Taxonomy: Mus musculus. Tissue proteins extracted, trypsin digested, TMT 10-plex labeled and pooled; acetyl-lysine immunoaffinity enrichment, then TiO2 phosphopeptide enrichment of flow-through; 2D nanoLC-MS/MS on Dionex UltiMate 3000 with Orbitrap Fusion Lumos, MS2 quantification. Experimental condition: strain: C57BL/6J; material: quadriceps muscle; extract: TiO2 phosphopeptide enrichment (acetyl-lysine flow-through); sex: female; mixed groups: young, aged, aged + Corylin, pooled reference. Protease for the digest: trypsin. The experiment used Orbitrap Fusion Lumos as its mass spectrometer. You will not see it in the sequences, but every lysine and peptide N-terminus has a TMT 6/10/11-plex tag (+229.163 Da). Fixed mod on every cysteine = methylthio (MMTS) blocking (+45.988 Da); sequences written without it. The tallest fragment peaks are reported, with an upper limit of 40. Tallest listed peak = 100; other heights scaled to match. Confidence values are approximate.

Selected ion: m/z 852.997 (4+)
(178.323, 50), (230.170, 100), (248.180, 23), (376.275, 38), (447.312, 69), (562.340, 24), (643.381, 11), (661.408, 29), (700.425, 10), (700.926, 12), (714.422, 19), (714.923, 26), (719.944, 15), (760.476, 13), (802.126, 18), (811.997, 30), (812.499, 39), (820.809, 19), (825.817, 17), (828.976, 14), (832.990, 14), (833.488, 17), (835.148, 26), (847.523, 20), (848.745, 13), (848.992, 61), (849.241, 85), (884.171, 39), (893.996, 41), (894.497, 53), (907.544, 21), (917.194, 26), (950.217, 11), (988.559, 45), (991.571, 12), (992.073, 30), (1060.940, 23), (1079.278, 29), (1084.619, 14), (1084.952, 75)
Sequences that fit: unidentified